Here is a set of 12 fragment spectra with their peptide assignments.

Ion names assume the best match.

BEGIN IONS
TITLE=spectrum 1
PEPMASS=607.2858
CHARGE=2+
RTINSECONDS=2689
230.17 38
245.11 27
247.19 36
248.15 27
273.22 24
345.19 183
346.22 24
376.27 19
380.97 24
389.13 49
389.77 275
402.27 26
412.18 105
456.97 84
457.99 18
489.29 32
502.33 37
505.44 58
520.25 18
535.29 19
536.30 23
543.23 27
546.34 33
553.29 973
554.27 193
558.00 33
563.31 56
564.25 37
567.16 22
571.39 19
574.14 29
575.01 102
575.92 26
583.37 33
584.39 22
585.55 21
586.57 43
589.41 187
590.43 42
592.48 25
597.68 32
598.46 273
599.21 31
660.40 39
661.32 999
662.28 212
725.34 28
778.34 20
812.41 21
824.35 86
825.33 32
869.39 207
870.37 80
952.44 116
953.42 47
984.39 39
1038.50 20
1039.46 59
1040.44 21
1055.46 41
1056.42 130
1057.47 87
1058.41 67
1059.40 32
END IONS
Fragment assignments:
245.11 y2-NH3
345.19 b1
402.27 b2
489.29 b3
535.29 y4-H2O
536.30 y4-NH3
546.34 b4
553.29 y4
554.27 y4 iso1
598.46 prec-H2O 2+
661.32 b5
662.28 b5 iso1
725.34 y6
812.41 y7
824.35 b6
825.33 b6 iso1
869.39 y8
870.37 y8 iso1
952.44 b7
953.42 b7 iso1
1039.46 b8
1040.44 b8 iso1
Sequences that fit:
- [TMT6plex]-DGSGDYQSR (99%)
Mods: a TMT 6/10/11-plex tag on the N-terminus; Precursor mass error: -0.3 ppm; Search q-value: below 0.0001; Protein's organism: Homo sapiens

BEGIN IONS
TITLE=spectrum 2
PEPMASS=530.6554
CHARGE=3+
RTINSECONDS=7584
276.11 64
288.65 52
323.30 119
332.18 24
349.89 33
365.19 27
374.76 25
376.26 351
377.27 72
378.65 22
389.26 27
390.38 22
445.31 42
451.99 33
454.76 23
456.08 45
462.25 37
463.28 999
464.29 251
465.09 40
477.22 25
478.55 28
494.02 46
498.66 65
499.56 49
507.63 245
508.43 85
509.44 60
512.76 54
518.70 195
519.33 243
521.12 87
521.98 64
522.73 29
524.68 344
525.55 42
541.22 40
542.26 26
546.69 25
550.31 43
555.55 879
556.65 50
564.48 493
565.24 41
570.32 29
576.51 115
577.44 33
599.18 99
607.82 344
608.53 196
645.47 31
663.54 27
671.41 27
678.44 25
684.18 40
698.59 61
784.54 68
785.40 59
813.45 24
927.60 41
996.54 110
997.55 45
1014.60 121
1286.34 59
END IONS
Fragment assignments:
376.26 y1
377.27 y1 iso1
445.31 y2-H2O
463.28 y2
507.63 b7 2+
524.68 prec-H2O 3+
555.55 b8-H2O 2+
564.48 b8 2+
576.51 y3
577.44 y3 iso1
599.18 b9-H2O 2+
607.82 b9 2+
645.47 y4-H2O
663.54 y4
698.59 b4
927.60 b6
996.54 b7-H2O
1014.60 b7
Sequences that fit:
- [TMT6plex]-LLLENDSLSK[TMT6plex] (99%)
Mods: a TMT 6/10/11-plex tag on the N-terminus and a TMT 6/10/11-plex tag on K10; Precursor mass error: +0.1 ppm; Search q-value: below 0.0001; Protein's organism: Homo sapiens

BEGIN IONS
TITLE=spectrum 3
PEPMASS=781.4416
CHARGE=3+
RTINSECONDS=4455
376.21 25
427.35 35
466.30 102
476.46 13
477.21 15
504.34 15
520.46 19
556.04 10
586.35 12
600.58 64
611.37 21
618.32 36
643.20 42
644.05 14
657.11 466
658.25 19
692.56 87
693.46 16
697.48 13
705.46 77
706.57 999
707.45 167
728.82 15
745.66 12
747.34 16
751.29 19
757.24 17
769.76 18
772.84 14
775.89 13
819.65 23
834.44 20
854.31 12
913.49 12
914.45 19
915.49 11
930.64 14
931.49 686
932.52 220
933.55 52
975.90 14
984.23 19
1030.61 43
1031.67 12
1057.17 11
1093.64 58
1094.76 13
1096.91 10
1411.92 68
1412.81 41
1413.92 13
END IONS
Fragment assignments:
376.21 y1
427.35 b3 2+
466.30 y6 2+
618.32 y3
643.20 y9-H2O 2+
657.11 b7 2+
705.46 y4
706.57 b8 2+
819.65 b10 2+
931.49 y6
932.52 y6 iso1
1030.61 y7
1031.67 y7 iso1
1411.92 b8
1412.81 b8 iso1
Sequences that fit:
- [TMT6plex]-HK[TMT6plex]EVSC[Carbamidomethyl]LVPESNQK[TMT6plex] (99%)
Mods: a TMT 6/10/11-plex tag on the N-terminus, a TMT 6/10/11-plex tag on K2, carbamidomethylation on C6 and a TMT 6/10/11-plex tag on K14; Precursor mass error: -0.1 ppm; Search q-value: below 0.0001; Protein's organism: Homo sapiens

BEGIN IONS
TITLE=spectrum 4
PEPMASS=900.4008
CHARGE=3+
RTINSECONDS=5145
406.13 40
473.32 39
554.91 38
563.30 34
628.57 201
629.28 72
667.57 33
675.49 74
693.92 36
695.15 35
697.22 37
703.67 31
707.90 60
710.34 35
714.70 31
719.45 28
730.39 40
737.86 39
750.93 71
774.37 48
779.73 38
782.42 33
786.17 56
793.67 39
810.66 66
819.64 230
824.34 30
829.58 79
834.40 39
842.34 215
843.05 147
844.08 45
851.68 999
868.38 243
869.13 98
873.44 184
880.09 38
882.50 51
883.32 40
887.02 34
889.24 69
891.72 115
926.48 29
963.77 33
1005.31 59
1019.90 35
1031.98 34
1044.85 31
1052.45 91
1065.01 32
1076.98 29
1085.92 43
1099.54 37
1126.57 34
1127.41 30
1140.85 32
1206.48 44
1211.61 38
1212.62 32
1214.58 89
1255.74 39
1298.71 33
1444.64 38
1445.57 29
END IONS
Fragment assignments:
628.57 b10 2+
693.92 b11 2+
774.37 y7
889.24 y8
926.48 b7
1052.45 y9
1099.54 y19 2+
1126.57 b9
1127.41 b9 iso1
1214.58 b20 2+
1255.74 b10
1444.64 y12
1445.57 y12 iso1
Sequences that fit:
- [TMT6plex]-GSQVTHSSLEMTC[Carbamidomethyl]YDSDDANPR (99%)
Mods: a TMT 6/10/11-plex tag on the N-terminus and carbamidomethylation on C13; Precursor mass error: +0.1 ppm; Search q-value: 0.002; Protein's organism: Homo sapiens

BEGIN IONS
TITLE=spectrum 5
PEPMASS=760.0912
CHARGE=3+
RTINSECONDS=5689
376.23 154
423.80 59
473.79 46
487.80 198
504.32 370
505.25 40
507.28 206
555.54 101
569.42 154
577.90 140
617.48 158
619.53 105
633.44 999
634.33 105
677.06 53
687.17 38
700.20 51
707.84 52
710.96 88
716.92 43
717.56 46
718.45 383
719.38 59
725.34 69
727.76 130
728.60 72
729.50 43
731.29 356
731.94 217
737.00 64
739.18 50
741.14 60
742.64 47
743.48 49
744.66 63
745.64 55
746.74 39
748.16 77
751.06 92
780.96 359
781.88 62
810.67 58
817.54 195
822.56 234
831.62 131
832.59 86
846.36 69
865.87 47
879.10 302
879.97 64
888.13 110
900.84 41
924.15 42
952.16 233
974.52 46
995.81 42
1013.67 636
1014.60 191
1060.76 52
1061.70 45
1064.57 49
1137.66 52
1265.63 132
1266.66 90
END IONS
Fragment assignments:
376.23 y1
423.80 b5 2+
487.80 b6 2+
504.32 y2
505.25 y2 iso1
507.28 y7 2+
569.42 b7 2+
617.48 y3
633.44 b8 2+
716.92 y10 2+
718.45 y4
719.38 y4 iso1
731.29 b10 2+
780.96 y11 2+ or b11 2+
817.54 y5
822.56 b12-H2O 2+
831.62 b12 2+
846.36 b5
879.10 b13-H2O 2+
888.13 b13 2+
952.16 b14 2+
974.52 b6
1013.67 y7
1014.60 y7 iso1
1137.66 b7
1265.63 b8
1266.66 b8 iso1
Sequences that fit:
- [TMT6plex]-STHYQQYQPVVTLQK[TMT6plex] (99%)
Mods: a TMT 6/10/11-plex tag on the N-terminus and a TMT 6/10/11-plex tag on K15; Precursor mass error: -0.2 ppm; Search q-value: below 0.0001; Protein's organism: Homo sapiens

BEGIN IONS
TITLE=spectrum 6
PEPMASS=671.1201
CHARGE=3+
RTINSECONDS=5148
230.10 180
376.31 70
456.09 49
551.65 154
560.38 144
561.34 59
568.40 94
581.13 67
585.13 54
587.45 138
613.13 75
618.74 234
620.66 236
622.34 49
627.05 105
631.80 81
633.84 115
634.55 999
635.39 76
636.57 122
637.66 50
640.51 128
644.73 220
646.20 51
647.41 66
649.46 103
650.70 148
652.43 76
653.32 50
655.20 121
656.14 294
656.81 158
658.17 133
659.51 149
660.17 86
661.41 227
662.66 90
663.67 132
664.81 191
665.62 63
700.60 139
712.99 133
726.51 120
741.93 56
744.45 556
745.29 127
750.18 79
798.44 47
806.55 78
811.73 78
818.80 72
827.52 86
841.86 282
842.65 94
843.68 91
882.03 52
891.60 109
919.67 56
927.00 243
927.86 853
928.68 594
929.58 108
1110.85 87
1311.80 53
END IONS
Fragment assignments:
376.31 y1
551.65 y6 2+
560.38 y3
561.34 y3 iso1
587.45 b1
634.55 b5 2+
647.41 y4
656.81 y8 2+
700.60 b2
712.99 y9 2+
726.51 b7 2+
744.45 y5
745.29 y5 iso1
818.80 b9 2+
1311.80 y8
Sequences that fit:
- [TMT6plex]-K[TMT6plex]IPLK[TMT6plex]PSPSK[TMT6plex] (99%)
Mods: a TMT 6/10/11-plex tag on the N-terminus, a TMT 6/10/11-plex tag on K1, a TMT 6/10/11-plex tag on K5 and a TMT 6/10/11-plex tag on K10; Precursor mass error: +0.4 ppm; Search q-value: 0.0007

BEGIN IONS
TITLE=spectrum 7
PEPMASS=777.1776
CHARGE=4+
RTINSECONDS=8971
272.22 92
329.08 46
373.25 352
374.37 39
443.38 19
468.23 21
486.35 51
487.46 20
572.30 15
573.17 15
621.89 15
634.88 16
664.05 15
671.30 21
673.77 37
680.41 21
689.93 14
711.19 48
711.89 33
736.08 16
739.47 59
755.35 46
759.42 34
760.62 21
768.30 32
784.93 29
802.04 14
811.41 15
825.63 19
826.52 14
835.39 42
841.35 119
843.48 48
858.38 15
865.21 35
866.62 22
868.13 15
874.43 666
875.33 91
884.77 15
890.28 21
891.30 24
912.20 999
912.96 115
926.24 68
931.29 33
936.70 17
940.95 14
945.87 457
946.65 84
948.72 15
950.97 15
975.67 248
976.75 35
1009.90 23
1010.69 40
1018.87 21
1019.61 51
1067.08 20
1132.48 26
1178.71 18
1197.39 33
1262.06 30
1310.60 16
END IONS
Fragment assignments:
272.22 y2
373.25 y3
374.37 y3 iso1
468.23 y4-H2O
486.35 y4
487.46 y4 iso1
843.48 y7
865.21 y16 2+
926.24 b15 2+
975.67 b16 2+
Sequences that fit:
- [TMT6plex]-VLETPQEIHTVSSEAVSLLEEVITPR (90%)
Mods: a TMT 6/10/11-plex tag on the N-terminus; Precursor mass error: +0.2 ppm; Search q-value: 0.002; Protein's organism: Homo sapiens

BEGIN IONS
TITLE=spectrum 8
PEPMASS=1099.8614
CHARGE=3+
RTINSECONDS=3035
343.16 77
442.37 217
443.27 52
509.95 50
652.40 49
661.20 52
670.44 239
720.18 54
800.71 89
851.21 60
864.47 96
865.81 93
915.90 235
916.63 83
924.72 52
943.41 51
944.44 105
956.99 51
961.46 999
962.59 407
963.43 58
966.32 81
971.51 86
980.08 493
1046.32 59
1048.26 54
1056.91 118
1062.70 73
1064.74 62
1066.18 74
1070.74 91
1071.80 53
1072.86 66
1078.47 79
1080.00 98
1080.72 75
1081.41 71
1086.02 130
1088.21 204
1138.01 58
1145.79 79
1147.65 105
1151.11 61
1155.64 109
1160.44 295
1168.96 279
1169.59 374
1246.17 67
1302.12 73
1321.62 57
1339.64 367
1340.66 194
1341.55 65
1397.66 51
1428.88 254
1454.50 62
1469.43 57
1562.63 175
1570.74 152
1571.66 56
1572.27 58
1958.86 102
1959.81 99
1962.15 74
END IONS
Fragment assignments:
442.37 b2
443.27 b2 iso1
670.44 y14 2+
800.71 b15 2+
864.47 y9
915.90 b18 2+
943.41 y10-H2O
944.44 y10-NH3
961.46 y10
962.59 y10 iso1
980.08 b19 2+
1048.26 b21-H2O 2+
1056.91 b21 2+ or y23-H2O 2+
1062.70 b9-H2O
1066.18 y23 2+
1080.72 b9
1081.41 y11-NH3
1160.44 b23-H2O 2+ or b23-NH3 2+
1168.96 b23 2+
1246.17 b25 2+
1302.12 y29 2+
1321.62 y14-H2O
1339.64 y14
1340.66 y14 iso1
1397.66 b28 2+
1428.88 y31 2+
1562.63 b32 2+
1958.86 b19
1959.81 b19 iso1
Sequences that fit:
- [TMT6plex]-LVPRPGSGSSSGSSNSGSQPGSHPGSQSGSGER (99%)
Mods: a TMT 6/10/11-plex tag on the N-terminus; Precursor mass error: +1.7 ppm; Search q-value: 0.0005; Protein's organism: Homo sapiens

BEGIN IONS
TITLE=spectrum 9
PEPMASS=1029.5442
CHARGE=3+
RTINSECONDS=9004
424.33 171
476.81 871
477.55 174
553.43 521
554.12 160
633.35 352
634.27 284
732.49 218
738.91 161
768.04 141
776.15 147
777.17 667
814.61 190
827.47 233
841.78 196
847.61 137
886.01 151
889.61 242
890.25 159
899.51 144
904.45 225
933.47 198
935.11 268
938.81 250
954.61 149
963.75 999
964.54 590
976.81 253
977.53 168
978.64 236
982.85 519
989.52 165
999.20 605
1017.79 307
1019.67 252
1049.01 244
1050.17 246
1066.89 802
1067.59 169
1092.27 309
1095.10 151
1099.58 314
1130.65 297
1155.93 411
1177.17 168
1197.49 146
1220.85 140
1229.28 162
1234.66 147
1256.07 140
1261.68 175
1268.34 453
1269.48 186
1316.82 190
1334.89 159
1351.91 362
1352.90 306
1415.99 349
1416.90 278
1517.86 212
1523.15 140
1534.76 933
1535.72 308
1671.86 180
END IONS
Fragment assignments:
732.49 y6-NH3
768.04 y13 2+ or b12-H2O 2+
777.17 b12 2+
827.47 y14-H2O 2+
847.61 b5
886.01 y15 2+
904.45 b6
933.47 b15 2+
977.53 y8
999.20 b16 2+
1017.79 b7
1092.27 y19 2+
1130.65 b8
1177.17 y21 2+
1316.82 b10
1415.99 b11
1416.90 b11 iso1
1534.76 y13
1535.72 y13 iso1
1671.86 y14
Sequences that fit:
- [TMT6plex]-VYELLGLLGEVHPSEMINNAENLFR (99%)
Mods: a TMT 6/10/11-plex tag on the N-terminus; Precursor mass error: -0.1 ppm; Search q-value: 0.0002; Protein's organism: Homo sapiens

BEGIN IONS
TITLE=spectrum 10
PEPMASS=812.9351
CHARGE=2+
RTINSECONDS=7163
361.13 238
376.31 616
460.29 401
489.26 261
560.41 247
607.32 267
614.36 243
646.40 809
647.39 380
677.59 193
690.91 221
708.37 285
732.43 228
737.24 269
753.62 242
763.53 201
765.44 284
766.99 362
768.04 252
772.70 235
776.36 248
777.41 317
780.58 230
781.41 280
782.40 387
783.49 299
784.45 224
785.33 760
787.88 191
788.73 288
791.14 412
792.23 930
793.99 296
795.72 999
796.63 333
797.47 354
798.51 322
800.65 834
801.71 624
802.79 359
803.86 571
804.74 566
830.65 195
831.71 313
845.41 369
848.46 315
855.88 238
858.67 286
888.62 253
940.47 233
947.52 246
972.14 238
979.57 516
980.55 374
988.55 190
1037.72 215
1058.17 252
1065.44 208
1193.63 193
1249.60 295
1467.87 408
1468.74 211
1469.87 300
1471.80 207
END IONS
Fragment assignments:
361.13 b1
376.31 y1
489.26 y2
560.41 y3
646.40 b4
647.39 b4 iso1
777.41 b5
803.86 prec-H2O 2+
848.46 y5
979.57 y6
980.55 y6 iso1
1065.44 b7
1249.60 b9
Sequences that fit:
- [TMT6plex]-MGLDMC[Carbamidomethyl]QAIK[TMT6plex] (99%)
Mods: a TMT 6/10/11-plex tag on the N-terminus, carbamidomethylation on C6 and a TMT 6/10/11-plex tag on K10; Precursor mass error: +0.3 ppm; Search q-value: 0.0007; Protein's organism: Homo sapiens

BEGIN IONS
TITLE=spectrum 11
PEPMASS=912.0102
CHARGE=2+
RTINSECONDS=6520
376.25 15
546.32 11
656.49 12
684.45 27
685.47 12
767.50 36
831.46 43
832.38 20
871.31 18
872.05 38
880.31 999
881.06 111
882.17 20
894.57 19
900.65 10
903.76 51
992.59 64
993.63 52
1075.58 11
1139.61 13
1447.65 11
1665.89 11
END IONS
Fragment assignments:
376.25 y1
546.32 y3
684.45 b4
685.47 b4 iso1
831.46 b5
832.38 b5 iso1
903.76 prec-NH3 2+
992.59 y7
1139.61 y8
1447.65 b11
Sequences that fit:
- [TMT6plex]-INNLM[Oxidation]PGYEVAK[TMT6plex] (90%)
Mods: a TMT 6/10/11-plex tag on the N-terminus, oxidation on M5 and a TMT 6/10/11-plex tag on K12; Precursor mass error: -0.3 ppm; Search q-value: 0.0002; Protein's organism: Homo sapiens

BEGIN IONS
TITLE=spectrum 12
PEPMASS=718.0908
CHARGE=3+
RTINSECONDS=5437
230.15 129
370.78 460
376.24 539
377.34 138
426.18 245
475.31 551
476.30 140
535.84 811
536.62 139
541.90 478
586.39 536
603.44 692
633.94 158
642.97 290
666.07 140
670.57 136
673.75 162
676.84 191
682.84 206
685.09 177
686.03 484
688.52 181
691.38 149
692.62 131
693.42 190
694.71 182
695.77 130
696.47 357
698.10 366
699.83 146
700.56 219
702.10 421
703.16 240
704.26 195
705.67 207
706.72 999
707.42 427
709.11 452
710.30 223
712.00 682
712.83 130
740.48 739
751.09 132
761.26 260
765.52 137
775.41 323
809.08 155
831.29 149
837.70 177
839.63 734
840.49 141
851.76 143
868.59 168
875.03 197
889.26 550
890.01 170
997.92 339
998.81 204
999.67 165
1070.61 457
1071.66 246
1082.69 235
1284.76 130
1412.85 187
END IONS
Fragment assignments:
370.78 y4 2+
376.24 y1
377.34 y1 iso1
475.31 y2
476.30 y2 iso1
535.84 b7 2+
541.90 y7 2+
586.39 b8 2+
603.44 y3
633.94 b9-H2O 2+
642.97 b9 2+
698.10 b10-H2O 2+
706.72 b10 2+
740.48 y4
775.41 b11 2+
839.63 b12 2+
868.59 y5
875.03 y13-H2O 2+
889.26 b13 2+
1070.61 b7
1071.66 b7 iso1
1082.69 y7
1284.76 b9
1412.85 b10
Sequences that fit:
- [TMT6plex]-RQSQLIDTLQHQVK[TMT6plex] (99%)
Mods: a TMT 6/10/11-plex tag on the N-terminus and a TMT 6/10/11-plex tag on K14; Precursor mass error: -1.1 ppm; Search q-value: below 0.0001; Protein's organism: Homo sapiens

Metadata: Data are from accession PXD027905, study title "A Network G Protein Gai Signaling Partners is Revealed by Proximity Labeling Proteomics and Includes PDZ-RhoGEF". Origin (species): Homo sapiens. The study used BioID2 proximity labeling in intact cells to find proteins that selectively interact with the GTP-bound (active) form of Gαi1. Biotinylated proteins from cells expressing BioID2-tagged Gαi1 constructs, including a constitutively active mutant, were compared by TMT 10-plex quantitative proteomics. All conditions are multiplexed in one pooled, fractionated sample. Reduction with DTT, chloroacetamide alkylation, trypsin digestion, C18 desalting, TMT10plex labeling, pooled, high-pH reversed-phase fractionation into 8 fractions; nano-LC C18 50 cm, Orbitrap Fusion, multinotch SPS-MS3 quantitation. Digestion enzyme: trypsin. Peptides were fragmented with CID and the spectra were recorded on Orbitrap Fusion. Fragment masses are of low resolution, good to about 0.5 m/z.